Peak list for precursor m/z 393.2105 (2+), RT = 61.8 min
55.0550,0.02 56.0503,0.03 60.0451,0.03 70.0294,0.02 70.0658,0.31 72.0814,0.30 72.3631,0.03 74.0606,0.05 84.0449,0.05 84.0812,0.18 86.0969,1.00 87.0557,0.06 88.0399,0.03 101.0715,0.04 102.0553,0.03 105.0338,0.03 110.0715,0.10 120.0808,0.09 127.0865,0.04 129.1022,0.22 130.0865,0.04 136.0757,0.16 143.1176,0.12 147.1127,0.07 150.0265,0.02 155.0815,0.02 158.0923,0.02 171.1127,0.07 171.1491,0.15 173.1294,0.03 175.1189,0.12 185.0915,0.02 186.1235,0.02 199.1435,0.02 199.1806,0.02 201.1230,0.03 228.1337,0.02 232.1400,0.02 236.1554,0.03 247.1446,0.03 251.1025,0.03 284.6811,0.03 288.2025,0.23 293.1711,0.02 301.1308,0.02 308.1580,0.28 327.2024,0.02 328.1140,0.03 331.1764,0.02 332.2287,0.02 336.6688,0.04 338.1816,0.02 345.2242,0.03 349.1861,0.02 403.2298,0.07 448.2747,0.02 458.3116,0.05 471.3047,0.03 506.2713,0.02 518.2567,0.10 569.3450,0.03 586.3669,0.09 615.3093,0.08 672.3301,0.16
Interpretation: LGPDDLR
Estimated confidence: secure
Close rivals: none
Modified residues: none
Chemical formula: C33H56N10O12
Monoisotopic mass: 784.4079 Da
Share of listed intensity explained: 53%
Backbone bonds with an ion: 6 of 6
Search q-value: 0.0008
Order not fixed by the main ion series: none
Fragment annotation: [(175.1189, "y1"), (288.2025, "y2"), (403.2298, "y3"), (518.2567, "y4"), (615.3093, "y5"), (308.1580, "y5(2+)"), (672.3301, "y6"), (336.6688, "y6(2+)"), (171.1127, "b2"), (158.0923, "y1-NH3"), (143.1176, "a2"), (127.0865, "int GP-CO"), (155.0815, "int GP"), (328.1140, "int PDD"), (70.0658, "imm P"), (86.0969, "imm L/I"), (88.0399, "imm D")]

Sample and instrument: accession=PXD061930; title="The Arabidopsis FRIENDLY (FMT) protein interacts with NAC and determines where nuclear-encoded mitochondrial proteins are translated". Sample origin: Arabidopsis thaliana. The study asks which proteins are near the Arabidopsis FRIENDLY (FMT) protein during translation, using TurboID proximity labelling. Seedlings expressing Turbo-FMT or the Turbo-YFP control were labelled with biotin, with or without prior cycloheximide to block translation. Biotinylated proteins were purified and identified by LC-MS/MS. The sample: material: seedlings; time: 8 days growth, 6 h biotin labelling; medium: liquid medium; extract: streptavidin-purified biotinylated proteins, on-bead trypsin digest. The digesting enzyme was trypsin. Run on Q Exactive Plus.